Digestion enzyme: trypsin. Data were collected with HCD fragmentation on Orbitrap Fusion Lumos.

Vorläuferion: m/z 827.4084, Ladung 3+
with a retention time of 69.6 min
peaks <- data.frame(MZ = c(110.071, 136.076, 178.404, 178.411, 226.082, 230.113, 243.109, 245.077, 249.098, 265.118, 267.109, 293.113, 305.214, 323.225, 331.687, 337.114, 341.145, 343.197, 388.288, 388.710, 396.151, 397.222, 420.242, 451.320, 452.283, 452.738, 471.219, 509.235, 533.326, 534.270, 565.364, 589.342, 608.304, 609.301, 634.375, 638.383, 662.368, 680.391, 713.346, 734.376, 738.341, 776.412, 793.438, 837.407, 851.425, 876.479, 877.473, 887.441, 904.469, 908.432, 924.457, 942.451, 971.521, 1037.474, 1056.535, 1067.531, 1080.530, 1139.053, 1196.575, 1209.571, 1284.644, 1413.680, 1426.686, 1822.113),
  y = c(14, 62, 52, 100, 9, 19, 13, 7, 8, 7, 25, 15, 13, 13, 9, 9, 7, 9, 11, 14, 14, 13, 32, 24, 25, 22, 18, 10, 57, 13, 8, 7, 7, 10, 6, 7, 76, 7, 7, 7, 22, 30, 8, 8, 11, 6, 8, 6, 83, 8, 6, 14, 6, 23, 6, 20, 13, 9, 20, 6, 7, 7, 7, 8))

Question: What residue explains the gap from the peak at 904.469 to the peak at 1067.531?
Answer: A difference of 163.062 is observed; it matches tyrosine (Y), residue mass 163.063.

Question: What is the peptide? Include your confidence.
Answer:
- (tmtpro)-DIENQYETQITQIEHEVS (99%)

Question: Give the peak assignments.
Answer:
- 471.22: y4
- 713.35: y6
- 942.45: y8
- 1284.64: y11
- 1413.68: y12
- 420.24: b1
- 533.33: b2
- 662.37: b3
- 776.41: b4
- 904.47: b5
- 1067.53: b6
- 1196.58: b7
- 887.44: b5-NH3
- 634.38: a3
- 876.48: a5
- 230.11: TQ internal
- 243.11: NQ internal
- 249.10: EH-H2O internal
- 265.12: YE-CO internal
- 267.11: EH internal
- 293.11: YE internal
- 343.20: TQI internal
- 396.15: EHE internal
- 509.24: IEHE internal
- 110.07: immonium H
- 136.08: immonium Y
- 305.21: cleaved tag